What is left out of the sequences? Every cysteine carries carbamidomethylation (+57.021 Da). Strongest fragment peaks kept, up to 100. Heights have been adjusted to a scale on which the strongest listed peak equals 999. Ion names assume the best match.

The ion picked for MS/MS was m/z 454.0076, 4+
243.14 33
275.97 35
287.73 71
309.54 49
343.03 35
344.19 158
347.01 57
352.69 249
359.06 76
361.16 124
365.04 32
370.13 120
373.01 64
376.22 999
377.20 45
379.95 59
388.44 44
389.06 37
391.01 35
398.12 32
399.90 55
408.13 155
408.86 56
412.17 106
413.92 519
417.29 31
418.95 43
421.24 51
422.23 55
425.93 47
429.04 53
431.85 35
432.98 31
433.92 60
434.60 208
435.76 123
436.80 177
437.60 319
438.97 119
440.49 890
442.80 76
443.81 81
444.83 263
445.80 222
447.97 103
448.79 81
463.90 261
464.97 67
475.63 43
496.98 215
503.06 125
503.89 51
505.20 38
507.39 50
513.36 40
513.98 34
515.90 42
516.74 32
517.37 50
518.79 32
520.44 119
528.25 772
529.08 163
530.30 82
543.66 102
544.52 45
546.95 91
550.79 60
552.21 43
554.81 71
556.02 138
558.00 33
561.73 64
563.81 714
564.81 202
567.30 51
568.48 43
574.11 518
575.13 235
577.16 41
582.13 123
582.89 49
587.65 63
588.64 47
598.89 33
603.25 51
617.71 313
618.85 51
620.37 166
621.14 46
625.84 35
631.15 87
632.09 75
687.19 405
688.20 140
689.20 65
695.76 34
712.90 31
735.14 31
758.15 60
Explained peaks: {"275.97": "y2", "389.06": "y3", "503.06": "y4", "574.11": "y5", "687.19": "y6", "344.19": "y6 2+", "463.90": "b8 2+", "528.25": "b9 2+", "563.81": "b10 2+", "376.22": "b10 3+", "413.92": "b11 3+", "437.60": "b12 3+", "620.37": "b11 2+ or y11-H2O 2+", "503.89": "y4 M+1", "575.13": "y5 M+1", "688.20": "y6 M+1"}
Call: KKVEAELQEALANLEK
How sure: near certain, 99%
Mods: none | Error: +1.1 ppm | Explained intensity: 42% | Backbone bonds with an ion: 7 of 15 | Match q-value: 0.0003 | Order not shown by the fragments: K1-Q8, E15-K16

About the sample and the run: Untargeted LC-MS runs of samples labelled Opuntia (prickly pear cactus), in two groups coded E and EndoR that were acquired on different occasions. The protease used was trypsin. Fragmented using CID. Fragment tolerance: 0.5 m/z.